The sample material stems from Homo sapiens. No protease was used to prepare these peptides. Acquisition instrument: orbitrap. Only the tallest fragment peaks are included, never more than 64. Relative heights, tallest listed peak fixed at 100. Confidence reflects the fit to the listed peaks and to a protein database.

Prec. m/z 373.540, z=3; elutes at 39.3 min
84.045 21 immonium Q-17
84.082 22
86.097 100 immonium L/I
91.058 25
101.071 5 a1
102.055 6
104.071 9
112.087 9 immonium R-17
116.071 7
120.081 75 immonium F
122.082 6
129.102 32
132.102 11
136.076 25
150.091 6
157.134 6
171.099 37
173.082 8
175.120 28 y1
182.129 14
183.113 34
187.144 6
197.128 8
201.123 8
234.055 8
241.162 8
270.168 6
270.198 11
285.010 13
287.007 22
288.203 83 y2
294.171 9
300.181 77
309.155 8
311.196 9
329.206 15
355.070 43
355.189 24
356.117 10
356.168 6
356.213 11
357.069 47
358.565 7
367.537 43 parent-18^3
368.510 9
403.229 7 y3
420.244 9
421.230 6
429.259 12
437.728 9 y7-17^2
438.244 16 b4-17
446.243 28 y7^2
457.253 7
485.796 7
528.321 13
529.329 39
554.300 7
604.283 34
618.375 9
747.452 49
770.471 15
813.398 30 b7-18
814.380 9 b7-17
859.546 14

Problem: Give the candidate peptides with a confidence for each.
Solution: QVARFNDLR
Estimated confidence: 95%

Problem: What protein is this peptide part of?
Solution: Runt-related transcription factor 1 (RUNX1, Q01196), residues 127 to 135 (shared; other genes: 2).